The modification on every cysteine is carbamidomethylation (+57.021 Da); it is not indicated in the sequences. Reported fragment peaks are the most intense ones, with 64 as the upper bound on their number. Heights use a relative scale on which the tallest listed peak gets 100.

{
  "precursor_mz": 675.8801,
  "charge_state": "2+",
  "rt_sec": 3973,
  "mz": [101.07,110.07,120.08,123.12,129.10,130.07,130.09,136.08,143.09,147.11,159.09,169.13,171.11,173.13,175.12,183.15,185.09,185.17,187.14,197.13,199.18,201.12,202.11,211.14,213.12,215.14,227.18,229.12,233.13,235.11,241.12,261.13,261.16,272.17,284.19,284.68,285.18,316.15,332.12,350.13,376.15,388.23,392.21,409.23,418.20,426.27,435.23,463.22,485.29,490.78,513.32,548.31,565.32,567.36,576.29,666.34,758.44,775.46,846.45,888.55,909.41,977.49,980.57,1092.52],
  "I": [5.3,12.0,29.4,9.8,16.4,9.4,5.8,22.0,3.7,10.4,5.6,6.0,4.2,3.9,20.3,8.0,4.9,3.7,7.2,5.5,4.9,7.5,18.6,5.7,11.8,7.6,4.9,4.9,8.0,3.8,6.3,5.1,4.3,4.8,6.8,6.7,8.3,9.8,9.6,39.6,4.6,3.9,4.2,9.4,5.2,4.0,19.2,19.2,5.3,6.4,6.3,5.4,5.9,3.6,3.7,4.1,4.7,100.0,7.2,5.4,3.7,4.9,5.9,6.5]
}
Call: FSDLIPIGVPHR (prob. 99%)
PTMs: none
Formula: C63H99N17O16
Calculated monoisotopic mass: 1349.7456 Da
Error: +0.1 ppm
Intensity explained: 57%
Backbone bonds with an ion: 7 of 11
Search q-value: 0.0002
Protein: Cytochrome P450 2B10 (Cyp2b10, P12791)
Residues: 359-370
Order not shown by the fragments: F1-S2, P6-I7, G8-V9, P10-H11
Fragment ions: y7 (775.46), b3 (350.13), immonium F (120.08), y1 (175.12), b4 (463.22), a4 (435.23), immonium H (110.07), int(SDL) (316.15), b3-H2O (332.12), y3 (409.23), int(IP-CO) (183.15), int(DL-CO) (201.12), int(VP-CO) (169.13), y5 (565.32), int(IP) (211.14), int(VP) (197.13), a5 (548.31), y8 (888.55), int(LI) (227.18), int(LI-CO) (199.18), int(DL) (229.12), y7-NH3 (758.44), y3-NH3 (392.21), int(IG) (171.11), y7^2 (388.23), b2 (235.11), b5 (576.29)

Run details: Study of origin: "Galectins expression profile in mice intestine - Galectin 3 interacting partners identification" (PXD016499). Sample origin: Mus musculus. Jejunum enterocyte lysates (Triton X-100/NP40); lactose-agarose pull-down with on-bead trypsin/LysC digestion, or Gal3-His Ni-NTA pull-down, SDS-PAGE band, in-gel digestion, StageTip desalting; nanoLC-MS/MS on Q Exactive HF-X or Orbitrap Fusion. Experimental condition: strain: C57BL/6; material: jejunum enterocytes. The digesting enzyme was trypsin. Precursors were fragmented using HCD.